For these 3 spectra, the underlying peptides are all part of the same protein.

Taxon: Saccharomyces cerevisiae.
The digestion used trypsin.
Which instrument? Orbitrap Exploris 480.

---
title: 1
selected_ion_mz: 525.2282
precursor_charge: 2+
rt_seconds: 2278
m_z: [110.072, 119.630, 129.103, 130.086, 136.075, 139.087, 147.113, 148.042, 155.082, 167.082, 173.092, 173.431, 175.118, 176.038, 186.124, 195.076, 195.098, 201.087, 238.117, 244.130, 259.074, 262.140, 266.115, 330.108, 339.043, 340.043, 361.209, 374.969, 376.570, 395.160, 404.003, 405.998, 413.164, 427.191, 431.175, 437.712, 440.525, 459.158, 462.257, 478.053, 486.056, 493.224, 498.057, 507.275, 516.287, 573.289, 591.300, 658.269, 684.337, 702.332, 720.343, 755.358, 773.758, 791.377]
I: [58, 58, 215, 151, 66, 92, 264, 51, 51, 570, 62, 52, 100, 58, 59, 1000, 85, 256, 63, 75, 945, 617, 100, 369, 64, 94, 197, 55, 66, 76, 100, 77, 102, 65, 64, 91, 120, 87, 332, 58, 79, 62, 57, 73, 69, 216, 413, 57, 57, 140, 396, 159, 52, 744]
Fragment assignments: y1 = 147.113 | y2 = 262.140 | y3 = 361.209 | y4 = 462.257 | y5 = 591.300 | y6 = 720.343 | y7 = 791.377 | b2 = 259.074 | b3 = 330.108 | b4 = 459.158 | y1-H2O = 129.103 | y1-NH3 = 130.086 | y2-H2O = 244.130 | y5-H2O = 573.289 | y6-H2O = 702.332 | b2-CH4SO = 195.076 | b3-CH4SO = 266.115 | internal-AE-CO = 173.092 | internal-AE = 201.087 | internal-AEET = 431.175
Leading candidate: [-17.0265]-QM[+15.9949]AEETVDK, near certain

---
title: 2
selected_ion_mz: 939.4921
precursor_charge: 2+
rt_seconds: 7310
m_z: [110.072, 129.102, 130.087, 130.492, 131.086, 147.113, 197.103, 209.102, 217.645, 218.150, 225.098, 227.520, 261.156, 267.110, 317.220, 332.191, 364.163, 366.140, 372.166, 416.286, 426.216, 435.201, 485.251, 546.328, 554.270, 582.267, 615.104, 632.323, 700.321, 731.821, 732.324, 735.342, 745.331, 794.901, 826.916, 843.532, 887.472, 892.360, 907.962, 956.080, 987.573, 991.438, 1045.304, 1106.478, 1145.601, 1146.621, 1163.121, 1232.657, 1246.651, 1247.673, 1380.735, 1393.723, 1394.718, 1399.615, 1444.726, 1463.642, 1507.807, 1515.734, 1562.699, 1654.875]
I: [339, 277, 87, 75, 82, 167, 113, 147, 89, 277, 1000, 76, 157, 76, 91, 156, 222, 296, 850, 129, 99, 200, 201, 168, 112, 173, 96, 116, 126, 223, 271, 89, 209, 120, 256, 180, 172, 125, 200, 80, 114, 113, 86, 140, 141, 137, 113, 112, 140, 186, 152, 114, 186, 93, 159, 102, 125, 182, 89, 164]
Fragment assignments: y1 = 147.113 | y3 = 261.156 | y4 = 332.191 | y6 = 546.328 | y12 = 1145.601 | y13 = 1246.651 | y14 = 1393.723 | b2 = 225.098 | b3 = 372.166 | b4 = 485.251 | b5 = 632.323 | b10 = 1106.478 | y1-H2O = 129.102 | y1-NH3 = 130.087 | y17-NH3^2 = 887.472 | a2 = 197.103 | imm. H = 110.072 | y14 isotope = 1394.718
Leading candidate: SHFLFTSDNGLITIAGGK, near certain

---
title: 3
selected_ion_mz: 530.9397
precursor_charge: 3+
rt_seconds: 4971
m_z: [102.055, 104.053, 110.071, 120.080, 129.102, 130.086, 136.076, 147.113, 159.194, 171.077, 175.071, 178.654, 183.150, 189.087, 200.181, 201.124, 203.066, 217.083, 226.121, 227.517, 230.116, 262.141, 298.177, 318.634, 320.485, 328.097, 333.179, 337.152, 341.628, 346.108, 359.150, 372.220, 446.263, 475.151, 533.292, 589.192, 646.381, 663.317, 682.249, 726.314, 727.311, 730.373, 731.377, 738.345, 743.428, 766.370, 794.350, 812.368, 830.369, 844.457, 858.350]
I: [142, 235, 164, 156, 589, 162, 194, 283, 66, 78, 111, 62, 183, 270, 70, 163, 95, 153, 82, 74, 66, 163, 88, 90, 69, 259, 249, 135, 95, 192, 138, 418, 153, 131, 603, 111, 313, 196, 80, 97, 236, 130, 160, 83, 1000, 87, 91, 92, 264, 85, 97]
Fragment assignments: y1 = 147.113 | y2 = 262.141 | y3 = 333.179 | y4 = 446.263 | y5 = 533.292 | y6 = 646.381 | y7 = 743.428 | y7^2 = 372.220 | y13^2 = 731.377 | b2 = 217.083 | y1-H2O = 129.102 | y1-NH3 = 130.086 | b3-H2O = 346.108 | b4-H2O = 475.151 | b5-H2O = 589.192 | b6-H2O^2 = 359.150 | b7-H2O = 830.369 | a1 = 102.055 | a2 = 189.087 | internal-LS = 201.124 | internal-PLS = 298.177 | imm. M = 104.053
Leading candidate: ESM[+15.9949]ENKLPLSLADK, near certain

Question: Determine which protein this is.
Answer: Glycerol-3-phosphate dehydrogenase, mitochondrial (GUT2, P32191).

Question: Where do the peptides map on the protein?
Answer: SHFLFTSDNGLITIAGGK (444-461), QMAEETVDK (467-475), ESMENKLPLSLADK (540-553).

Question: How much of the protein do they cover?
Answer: They cover 6% of the protein, 41 of its 649 residues.